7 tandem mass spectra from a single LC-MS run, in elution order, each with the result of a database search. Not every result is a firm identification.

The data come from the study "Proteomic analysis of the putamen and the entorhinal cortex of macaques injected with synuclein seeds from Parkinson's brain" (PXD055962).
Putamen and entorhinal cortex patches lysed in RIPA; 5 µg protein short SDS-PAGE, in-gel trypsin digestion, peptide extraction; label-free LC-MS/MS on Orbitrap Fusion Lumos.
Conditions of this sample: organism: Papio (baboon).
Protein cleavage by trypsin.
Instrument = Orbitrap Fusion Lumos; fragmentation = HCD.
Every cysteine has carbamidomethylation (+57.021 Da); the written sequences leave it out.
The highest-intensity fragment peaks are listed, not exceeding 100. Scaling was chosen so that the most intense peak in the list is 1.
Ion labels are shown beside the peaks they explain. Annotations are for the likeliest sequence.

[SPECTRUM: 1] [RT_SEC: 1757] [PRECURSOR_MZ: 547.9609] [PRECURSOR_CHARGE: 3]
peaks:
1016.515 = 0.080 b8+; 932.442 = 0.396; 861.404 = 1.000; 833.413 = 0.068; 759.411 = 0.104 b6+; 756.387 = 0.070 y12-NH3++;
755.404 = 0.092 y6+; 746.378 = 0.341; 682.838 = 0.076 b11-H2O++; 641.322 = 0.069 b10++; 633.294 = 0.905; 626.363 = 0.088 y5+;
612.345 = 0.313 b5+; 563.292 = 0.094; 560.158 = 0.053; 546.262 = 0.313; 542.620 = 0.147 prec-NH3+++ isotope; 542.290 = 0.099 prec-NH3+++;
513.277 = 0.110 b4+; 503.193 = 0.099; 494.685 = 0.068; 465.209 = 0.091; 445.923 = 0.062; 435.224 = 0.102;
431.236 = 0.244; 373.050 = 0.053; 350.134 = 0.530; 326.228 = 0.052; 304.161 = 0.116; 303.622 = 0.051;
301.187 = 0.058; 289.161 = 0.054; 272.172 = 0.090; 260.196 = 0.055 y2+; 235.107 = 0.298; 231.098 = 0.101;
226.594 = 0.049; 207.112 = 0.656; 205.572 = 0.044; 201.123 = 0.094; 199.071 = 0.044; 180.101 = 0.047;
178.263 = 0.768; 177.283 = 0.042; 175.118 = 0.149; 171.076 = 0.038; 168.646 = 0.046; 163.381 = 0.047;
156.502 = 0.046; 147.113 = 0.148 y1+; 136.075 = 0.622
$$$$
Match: LRENVFQEHQTLK
Reliability: very likely
Looks chimeric with: YADLSDAANR, 2+, precursor 548.26. Ions: 175.118 y1+; 235.107 b2+; 289.161 y2+; 350.134 b3+; 431.236 y4+; 546.262 y5+; 633.294 y6+; 746.378 y7+; 861.404 y8+; 932.442 y9+

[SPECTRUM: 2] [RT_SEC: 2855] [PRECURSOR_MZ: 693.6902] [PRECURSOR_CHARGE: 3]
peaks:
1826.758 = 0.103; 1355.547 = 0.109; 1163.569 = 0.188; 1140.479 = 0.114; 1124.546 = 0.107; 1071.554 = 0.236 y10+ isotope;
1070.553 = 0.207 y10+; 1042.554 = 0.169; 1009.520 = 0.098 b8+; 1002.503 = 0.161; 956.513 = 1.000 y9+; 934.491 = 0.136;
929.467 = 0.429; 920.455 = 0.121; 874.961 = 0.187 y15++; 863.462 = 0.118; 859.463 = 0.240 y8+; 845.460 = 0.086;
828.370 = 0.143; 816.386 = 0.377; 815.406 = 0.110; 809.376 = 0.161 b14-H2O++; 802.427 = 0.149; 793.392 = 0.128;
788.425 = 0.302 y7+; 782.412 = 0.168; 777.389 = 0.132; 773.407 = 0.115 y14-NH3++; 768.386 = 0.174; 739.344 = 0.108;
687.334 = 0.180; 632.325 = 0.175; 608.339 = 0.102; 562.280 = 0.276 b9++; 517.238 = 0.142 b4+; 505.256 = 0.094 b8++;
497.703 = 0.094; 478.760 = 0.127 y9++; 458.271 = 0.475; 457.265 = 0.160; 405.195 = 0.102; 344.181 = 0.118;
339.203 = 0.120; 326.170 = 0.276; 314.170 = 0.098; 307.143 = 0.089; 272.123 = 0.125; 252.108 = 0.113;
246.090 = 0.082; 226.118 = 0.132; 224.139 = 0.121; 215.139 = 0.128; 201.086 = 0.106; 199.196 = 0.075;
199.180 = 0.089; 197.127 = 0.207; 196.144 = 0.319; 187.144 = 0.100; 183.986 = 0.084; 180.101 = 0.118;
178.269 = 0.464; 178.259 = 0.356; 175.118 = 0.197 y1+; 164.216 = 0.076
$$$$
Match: SDKWIEIHNPATNEVIGR
Reliability: very likely

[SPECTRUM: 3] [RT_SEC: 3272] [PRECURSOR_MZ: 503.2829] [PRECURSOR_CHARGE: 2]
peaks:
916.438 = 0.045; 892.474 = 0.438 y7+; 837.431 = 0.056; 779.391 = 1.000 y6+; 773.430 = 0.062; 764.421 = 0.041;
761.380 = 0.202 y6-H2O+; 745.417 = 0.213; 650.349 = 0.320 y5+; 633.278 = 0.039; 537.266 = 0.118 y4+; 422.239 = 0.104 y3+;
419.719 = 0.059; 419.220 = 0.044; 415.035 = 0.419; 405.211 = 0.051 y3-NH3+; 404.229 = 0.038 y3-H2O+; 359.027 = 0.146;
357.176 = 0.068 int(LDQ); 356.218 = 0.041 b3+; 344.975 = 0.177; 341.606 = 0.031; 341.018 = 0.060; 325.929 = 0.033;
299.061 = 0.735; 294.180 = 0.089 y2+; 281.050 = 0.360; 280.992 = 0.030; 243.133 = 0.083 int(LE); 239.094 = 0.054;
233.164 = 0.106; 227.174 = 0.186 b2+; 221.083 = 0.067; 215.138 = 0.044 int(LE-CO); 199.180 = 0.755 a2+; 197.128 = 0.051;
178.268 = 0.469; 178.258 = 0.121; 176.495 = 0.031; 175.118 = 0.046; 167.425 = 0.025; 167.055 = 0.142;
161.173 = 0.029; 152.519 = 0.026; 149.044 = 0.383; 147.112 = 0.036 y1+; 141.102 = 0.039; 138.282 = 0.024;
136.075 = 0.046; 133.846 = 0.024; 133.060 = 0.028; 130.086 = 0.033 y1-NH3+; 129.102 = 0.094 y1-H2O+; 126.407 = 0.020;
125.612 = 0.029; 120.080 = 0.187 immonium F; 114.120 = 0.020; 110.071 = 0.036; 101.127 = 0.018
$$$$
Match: ILELDQFK
Reliability: near certain

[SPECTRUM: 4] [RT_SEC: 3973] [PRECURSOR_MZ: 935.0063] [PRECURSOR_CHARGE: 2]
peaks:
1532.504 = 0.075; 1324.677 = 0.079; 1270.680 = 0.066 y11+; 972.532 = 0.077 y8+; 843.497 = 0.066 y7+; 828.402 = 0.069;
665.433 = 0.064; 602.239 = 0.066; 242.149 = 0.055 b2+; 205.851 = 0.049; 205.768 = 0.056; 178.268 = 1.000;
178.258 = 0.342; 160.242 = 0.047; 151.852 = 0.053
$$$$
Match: LQQTQAQVEEVVDIIR
Reliability: very likely

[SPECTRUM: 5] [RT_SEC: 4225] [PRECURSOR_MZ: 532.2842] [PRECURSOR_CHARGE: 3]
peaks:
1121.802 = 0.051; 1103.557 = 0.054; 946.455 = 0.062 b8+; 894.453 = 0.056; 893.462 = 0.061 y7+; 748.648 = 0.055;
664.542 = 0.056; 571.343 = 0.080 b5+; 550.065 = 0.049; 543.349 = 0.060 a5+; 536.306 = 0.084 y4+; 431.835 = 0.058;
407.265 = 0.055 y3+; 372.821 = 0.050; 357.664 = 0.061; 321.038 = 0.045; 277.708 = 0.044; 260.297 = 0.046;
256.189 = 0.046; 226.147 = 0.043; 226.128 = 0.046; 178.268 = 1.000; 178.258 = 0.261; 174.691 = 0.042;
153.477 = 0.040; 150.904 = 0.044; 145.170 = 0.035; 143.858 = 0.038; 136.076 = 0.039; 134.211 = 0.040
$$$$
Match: KIESLMDEIEFLK
Reliability: very likely

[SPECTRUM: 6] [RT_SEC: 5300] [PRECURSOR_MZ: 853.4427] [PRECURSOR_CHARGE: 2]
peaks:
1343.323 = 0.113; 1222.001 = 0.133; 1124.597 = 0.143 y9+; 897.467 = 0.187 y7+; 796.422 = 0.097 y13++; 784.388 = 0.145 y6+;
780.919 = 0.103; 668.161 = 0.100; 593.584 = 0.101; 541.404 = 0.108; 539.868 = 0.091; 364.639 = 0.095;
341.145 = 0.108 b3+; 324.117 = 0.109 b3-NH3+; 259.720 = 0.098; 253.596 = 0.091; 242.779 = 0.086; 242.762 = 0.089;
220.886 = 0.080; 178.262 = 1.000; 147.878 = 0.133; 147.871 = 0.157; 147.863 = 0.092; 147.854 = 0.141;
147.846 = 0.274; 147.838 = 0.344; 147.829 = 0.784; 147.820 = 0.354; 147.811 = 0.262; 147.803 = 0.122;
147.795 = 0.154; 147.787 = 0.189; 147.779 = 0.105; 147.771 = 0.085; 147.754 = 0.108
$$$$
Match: NPELQNLLLDDFFK
Reliability: very likely

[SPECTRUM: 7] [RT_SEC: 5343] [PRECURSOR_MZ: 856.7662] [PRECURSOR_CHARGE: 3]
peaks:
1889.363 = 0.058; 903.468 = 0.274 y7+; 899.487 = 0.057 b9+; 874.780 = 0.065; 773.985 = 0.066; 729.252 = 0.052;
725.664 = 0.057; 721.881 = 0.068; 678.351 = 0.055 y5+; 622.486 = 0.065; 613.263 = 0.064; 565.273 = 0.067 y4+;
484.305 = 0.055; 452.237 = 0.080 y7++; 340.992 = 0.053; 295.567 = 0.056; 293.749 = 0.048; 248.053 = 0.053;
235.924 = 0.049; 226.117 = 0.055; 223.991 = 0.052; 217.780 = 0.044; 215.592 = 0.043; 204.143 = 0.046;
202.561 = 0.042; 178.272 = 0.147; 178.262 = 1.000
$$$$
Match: ISFPAIQAAPSFSNSFPQIFQDR
Reliability: toss-up